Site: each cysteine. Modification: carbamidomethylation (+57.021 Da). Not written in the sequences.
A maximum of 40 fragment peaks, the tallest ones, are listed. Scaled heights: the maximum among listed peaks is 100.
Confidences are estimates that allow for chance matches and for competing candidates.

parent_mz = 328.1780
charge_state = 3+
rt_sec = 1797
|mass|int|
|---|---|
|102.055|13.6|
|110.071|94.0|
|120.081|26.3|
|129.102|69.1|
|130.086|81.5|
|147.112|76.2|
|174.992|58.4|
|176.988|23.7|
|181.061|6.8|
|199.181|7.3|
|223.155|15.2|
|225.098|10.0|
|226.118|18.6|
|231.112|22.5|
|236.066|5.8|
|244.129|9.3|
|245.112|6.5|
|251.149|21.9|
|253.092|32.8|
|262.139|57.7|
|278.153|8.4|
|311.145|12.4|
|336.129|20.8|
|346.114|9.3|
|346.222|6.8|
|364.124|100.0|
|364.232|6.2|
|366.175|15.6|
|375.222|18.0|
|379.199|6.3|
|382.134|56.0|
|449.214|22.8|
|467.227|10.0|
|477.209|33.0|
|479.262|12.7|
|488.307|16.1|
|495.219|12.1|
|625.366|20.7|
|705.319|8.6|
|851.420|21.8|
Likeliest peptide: IEDHLIDK (99%)
Elemental formula: C43H71N11O15 | Theoretical neutral mass: 981.5131 Da | Mass error: -1.0 ppm | Share of listed intensity explained: 75% | Cleavages seen: 5 of 7 | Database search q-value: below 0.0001 | Measured neutral mass: 981.512 Da | Residues the ladder does not order: I1-D3
Peak labels:
immonium E: 102.06
immonium H: 110.07
y1-H2O: 129.10
y1-NH3: 130.09
y1: 147.11
internal HL-CO: 223.16
internal DH-CO: 225.10
y2-H2O: 244.13
y2-NH3: 245.11
internal HL: 251.15
internal DH: 253.09
y2: 262.14
internal EDH-H2O: 364.12
internal HLI: 364.23
internal DHL: 366.18
y3: 375.22
internal EDH: 382.13
a4: 467.23
b4-H2O: 477.21
internal DHLI: 479.26
y4: 488.31
b4: 495.22
y5: 625.37
y7-H2O: 851.42

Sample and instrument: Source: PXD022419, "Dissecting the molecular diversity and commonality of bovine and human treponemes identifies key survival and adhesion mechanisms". The sample: material: cell pellet. Protease used: trypsin. Spectra from Q Exactive.